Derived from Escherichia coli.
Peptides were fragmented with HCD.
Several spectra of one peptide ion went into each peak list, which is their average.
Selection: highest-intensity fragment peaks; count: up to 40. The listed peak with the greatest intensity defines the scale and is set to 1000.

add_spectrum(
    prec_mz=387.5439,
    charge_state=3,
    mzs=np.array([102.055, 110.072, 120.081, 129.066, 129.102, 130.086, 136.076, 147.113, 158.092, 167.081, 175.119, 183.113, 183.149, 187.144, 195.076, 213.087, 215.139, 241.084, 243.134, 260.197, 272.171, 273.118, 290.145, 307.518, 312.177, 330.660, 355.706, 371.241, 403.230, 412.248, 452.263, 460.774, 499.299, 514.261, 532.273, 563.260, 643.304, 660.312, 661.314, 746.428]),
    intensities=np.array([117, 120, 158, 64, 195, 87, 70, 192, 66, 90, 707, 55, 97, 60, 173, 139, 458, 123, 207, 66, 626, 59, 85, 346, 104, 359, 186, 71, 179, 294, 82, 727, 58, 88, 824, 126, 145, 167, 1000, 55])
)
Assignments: 460.774 = y7^2 | 175.119 = y1 | 307.518 = y7^3 | 412.248 = y6^2 | 355.706 = y5^2 | 213.087 = a2 | 241.084 = b2 | 110.072 = imm. H | 102.055 = imm. E | 312.177 = y2 | 452.263 = y7-17^2 | 158.092 = y1-17 | 746.428 = internal PIRELH
Peptide call: E[Glu->pyro-Glu]EPIRELHR 99%
Mods: cyclisation to pyroglutamate on E1
Formula: C50H81N17O15
Calculated mass: 1159.6098 Da
Explained intensity: 35%
Bonds covered: 5 of 8
Protein: Inducible lysine decarboxylase (cadA, P0A9H3)
Position in protein: 16-24
Organism: Escherichia coli